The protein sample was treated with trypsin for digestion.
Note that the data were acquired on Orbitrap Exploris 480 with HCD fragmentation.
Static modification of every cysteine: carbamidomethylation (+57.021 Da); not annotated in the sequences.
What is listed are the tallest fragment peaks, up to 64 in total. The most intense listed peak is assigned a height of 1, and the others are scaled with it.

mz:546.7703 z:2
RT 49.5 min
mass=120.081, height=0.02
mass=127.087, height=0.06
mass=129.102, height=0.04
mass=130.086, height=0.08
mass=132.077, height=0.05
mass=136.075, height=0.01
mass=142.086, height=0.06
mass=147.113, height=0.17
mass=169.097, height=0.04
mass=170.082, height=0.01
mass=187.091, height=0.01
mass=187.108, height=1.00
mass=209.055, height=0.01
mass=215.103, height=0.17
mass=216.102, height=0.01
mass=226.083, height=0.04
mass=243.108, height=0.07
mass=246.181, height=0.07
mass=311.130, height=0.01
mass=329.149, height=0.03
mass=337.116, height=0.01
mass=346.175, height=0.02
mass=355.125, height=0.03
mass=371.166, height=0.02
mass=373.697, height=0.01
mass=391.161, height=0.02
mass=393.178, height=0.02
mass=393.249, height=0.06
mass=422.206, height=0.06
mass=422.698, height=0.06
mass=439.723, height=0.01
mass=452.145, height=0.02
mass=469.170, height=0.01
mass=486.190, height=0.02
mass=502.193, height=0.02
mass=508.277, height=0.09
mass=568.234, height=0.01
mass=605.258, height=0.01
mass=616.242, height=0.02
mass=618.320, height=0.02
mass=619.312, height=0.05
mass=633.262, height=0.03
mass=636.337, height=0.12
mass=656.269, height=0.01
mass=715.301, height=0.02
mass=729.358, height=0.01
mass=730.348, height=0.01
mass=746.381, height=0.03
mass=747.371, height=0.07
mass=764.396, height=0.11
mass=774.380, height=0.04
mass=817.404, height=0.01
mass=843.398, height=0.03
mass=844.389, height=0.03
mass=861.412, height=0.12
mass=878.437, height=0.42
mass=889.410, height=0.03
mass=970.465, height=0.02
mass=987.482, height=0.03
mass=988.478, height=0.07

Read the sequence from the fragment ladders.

For the precursor at m/z 546.7703 in charge state 2+, the neutral mass is 1091.526 Da.

y series read C-terminus first; origin at water plus a proton (19.018):
y1 147.113: +128.095 = K
y2 246.181: +99.068 = V
y3 393.249: +147.068 = F
y4 508.277: +115.028 = D
y5 636.337: +128.060 = Q
y6 764.396: +128.059 = Q
y7 878.437: +114.041 = N
From the final y ion to the whole peptide (MH+): 214.10 = a mass that would fit D + V

b fragments, read from the N-terminus, starting with one proton (1.007):
b2 215.103: +214.096 = a mass that would fit D + V
b3 329.149: +114.046 = N

Together the steps give <gap 214.096>NQQDFVK, with each open stretch written as its mass.

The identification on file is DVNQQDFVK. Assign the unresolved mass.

DV accounts for the 214.096 gap (calc. 214.095).
Total: 1091.525 Da calculated, 1091.526 Da from the precursor.

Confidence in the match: 99%
Fragment matches:
120.081  immonium F
129.102  y1-H2O
130.086  y1-NH3
147.113  y1
187.108  a2
215.103  b2
243.108  int. NQ
246.181  y2
329.149  b3
371.166  int. NQQ
373.697  y6-H2O++
391.161  int. QDF
393.249  y3
439.723  y7++
508.277  y4
568.234  b5-NH3
618.320  y5-H2O
619.312  y5-NH3
636.337  y5
746.381  y6-H2O
747.371  y6-NH3
764.396  y6
861.412  y7-NH3
878.437  y7